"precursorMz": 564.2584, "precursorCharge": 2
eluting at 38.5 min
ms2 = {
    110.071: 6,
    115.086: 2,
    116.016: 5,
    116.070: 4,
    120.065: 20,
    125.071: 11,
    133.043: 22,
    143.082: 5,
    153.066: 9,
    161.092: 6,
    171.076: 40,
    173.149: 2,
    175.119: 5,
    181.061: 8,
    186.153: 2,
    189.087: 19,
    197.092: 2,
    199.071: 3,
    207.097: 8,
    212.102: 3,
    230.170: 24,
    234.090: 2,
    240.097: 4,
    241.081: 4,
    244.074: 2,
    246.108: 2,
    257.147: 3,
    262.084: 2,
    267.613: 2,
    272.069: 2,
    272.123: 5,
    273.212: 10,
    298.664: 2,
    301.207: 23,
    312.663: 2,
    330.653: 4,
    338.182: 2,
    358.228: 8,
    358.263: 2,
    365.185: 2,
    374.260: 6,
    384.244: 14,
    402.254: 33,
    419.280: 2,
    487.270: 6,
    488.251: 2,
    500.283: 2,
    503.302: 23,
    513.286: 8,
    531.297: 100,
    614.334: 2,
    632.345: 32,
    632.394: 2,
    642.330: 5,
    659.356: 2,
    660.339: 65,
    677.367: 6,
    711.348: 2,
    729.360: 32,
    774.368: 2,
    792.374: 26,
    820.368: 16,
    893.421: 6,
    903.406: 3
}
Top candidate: [+229.1629]-ATEEC[+57.0215]TST (high)
PTMs: a TMT 6/10/11-plex tag on the N-terminus and carbamidomethylation on C5; Formula: C41[13C]4H75N10[15N]O20S; Explained intensity: 68%; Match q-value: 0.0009; Protein match: Large ribosomal subunit protein mL39 (MRPL39, Q9NYK5); Protein's organism: Homo sapiens; Measured neutral mass: 1126.502 Da
Fragment assignments:
120.065  y1
133.043  immonium C(cam)
189.087  y2-H2O
207.097  y2
230.170  intact tag
234.090  internal C[+57.0215]T-CO
244.074  internal C[+57.0215]T-H2O
262.084  internal C[+57.0215]T
273.212  a1
301.207  b1
374.260  a2
384.244  b2-H2O
402.254  b2
503.302  a3
513.286  b3-H2O
531.297  b3
632.345  a4
642.330  b4-H2O
660.339  b4
792.374  a5
820.368  b5
903.406  b6-H2O

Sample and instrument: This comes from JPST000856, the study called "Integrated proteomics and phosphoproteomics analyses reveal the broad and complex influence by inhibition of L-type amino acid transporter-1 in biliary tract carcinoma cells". The material is from Homo sapiens. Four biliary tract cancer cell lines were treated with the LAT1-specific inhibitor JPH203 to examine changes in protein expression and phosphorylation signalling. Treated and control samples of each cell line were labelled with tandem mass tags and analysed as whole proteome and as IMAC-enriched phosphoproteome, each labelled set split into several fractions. Recorded for this sample: strain: KKU-055; material: biliary tract cancer cells; extract: whole proteome. The digest was prepared with trypsin. Recorded on Q Exactive.